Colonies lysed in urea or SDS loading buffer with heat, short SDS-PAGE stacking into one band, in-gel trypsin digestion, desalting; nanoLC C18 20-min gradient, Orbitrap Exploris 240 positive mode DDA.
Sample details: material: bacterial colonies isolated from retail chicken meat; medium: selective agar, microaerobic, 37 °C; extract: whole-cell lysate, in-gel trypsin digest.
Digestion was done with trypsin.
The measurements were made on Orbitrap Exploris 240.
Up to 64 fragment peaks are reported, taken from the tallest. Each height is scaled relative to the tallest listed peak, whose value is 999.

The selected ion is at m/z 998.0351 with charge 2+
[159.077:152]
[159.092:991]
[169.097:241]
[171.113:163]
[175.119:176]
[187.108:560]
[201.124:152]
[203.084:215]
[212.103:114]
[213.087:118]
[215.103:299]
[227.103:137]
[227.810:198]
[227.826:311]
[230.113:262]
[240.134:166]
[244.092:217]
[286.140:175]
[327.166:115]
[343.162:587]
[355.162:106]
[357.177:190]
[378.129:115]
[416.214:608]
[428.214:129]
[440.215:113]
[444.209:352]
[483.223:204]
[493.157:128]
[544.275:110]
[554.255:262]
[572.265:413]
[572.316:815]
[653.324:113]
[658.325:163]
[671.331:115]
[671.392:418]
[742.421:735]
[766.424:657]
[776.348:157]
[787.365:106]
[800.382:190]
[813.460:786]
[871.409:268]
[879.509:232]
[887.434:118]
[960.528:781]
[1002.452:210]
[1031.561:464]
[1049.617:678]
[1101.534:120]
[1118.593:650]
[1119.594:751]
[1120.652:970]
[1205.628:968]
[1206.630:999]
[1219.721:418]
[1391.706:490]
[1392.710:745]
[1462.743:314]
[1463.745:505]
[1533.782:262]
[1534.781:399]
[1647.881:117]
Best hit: AVDFDDLVAGLIPFFVTR, probability 90%
Monoisotopic mass: 1994.0513 Da
Error: +2.2 ppm
Observed mass: 1994.056 Da
Order taken from the database: A1-V2, F4-L7, G10-L11, P13-T17
Assigned peaks: 171.113 is b2 | 175.119 is y1 | 286.140 is b3 | 766.424 is y6 | 776.348 is b7 | 879.509 is y7 | 1049.617 is y9 | 1120.652 is y10 | 1219.721 is y11